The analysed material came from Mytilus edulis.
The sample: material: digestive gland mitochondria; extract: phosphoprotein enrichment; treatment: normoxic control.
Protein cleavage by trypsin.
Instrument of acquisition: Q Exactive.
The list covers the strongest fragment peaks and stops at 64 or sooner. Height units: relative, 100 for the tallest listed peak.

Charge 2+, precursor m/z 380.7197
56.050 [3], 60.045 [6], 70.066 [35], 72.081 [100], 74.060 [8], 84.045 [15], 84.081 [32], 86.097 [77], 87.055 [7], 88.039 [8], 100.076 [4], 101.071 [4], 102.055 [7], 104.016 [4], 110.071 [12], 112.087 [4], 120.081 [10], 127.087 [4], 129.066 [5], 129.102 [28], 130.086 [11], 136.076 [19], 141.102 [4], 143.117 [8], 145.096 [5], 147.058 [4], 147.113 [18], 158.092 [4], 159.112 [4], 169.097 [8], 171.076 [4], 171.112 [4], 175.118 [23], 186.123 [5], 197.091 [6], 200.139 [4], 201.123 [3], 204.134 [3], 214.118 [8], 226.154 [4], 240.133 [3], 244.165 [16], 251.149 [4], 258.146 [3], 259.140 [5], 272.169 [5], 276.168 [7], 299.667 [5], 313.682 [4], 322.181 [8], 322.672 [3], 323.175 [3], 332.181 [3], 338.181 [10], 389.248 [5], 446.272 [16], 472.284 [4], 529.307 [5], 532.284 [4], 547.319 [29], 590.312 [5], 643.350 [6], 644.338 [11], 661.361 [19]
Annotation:
* 175.118 = y1
* 276.168 = y2
* 389.248 = y3
* 446.272 = y4
* 547.319 = y5
* 661.361 = y6
* 214.118 = b2
* 158.092 = y1-NH3
* 259.140 = y2-NH3
* 529.307 = y5-H2O
* 643.350 = y6-H2O
* 644.338 = y6-NH3
* 322.181 = y6-H2O²⁺
* 322.672 = y6-NH3²⁺
* 197.091 = b2-NH3
* 186.123 = a2
* 143.117 = GL-CO internal
* 171.112 = GL internal
* 72.081 = imm. V
* 74.060 = imm. T
* 86.097 = imm. L/I
* 87.055 = imm. N
* 112.087 = imm. R-NH3
Suggested sequence: VNTGLTR (0.98)
Modified residues: none | Calculated monoisotopic mass: 759.4239 Da | Error: +1.2 ppm | Bond coverage: 6 of 6 | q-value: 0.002 | Neutral mass: 759.425 Da